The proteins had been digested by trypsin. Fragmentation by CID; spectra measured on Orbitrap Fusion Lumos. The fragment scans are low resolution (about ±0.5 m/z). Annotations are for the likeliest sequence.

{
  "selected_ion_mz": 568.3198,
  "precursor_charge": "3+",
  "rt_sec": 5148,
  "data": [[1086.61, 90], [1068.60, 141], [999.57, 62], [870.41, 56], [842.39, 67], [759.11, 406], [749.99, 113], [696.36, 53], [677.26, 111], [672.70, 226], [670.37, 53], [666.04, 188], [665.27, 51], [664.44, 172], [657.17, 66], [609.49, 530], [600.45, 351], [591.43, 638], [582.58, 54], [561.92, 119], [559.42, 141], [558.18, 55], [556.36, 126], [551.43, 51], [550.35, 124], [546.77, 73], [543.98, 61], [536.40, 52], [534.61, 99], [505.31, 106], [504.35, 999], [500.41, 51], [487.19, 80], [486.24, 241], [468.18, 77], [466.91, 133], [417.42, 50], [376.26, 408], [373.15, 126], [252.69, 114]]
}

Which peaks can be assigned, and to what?
252.69 [y2 2+] | 373.15 [b4] | 376.26 [y1] | 417.42 [y5 2+] | 466.91 [y6 2+] | 468.18 [b5-H2O] | 486.24 [b5] | 487.19 [b5 13C] | 500.41 [b10 2+] | 504.35 [y2] | 505.31 [y2 13C] | 543.98 [b11 2+] | 591.43 [b12-H2O 2+] | 600.45 [b12 2+] | 609.49 [y9 2+] | 664.44 [b13 2+] | 666.04 [y10 2+] | 670.37 [b7] | 749.99 [y12-H2O 2+] | 759.11 [y12 2+] | 870.41 [b9] | 999.57 [b10] | 1068.60 [b11-H2O] | 1086.61 [b11]

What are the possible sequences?
SVGELPSTVESLQK[TMT6plex] (prob. 99%)

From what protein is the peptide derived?
Cytoskeleton-associated protein 4 (CKAP4, Q07065), residues 492 to 505.

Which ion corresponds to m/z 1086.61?
Assignment for m/z 1086.61: b11, i.e. the first 11 residues (SVGELPSTVES), charge 1+.